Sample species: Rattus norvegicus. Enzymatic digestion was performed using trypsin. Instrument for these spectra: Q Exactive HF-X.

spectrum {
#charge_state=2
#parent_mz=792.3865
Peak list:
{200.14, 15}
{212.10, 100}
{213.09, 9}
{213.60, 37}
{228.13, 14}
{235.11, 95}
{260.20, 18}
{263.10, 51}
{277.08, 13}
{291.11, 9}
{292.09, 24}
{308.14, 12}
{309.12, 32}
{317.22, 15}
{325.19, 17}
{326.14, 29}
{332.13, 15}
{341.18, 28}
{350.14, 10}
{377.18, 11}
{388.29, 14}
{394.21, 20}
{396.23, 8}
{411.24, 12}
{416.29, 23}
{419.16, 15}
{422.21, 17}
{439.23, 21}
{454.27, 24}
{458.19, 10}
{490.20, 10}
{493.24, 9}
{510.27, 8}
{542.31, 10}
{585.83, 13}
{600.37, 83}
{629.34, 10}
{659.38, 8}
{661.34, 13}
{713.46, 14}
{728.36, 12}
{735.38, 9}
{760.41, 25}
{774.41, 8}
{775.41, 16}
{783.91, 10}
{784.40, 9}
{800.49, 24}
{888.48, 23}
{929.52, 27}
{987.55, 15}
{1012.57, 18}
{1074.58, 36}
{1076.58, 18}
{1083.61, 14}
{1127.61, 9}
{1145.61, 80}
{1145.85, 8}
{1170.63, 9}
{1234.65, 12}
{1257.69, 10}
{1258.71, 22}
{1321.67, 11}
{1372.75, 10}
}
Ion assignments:
260.20  y2 +LK
388.29  y3 +K
600.37  y5 +PD
713.46  y6 +L
800.49  y7 +S
929.52  y8 +E
1076.58  y9 +M(ox)
1234.65  y11 +SA
1321.67  y12 +S
661.34  y12^2
263.10  b2 +DF
350.14  b3 +S
1012.57  y9-CH4SO
1083.61  y10-CH4SO
629.34  y12-CH4SO^2
332.13  b3-H2O
419.16  b4-H2O
490.20  b5-H2O
235.11  a2
454.27  int LPDK
Rank 1: DFSSAM(ox)ESLPDKLK (prob. 99%)
PTMs: oxidation on M6
Molecular formula: C68H110N16O25S
Share of listed intensity explained: 37%
Bond coverage: 9 of 13
Observed mass: 1582.758 Da
Stretches of unproven order: D1-F2, S4-A5, P10-D11, L13-K14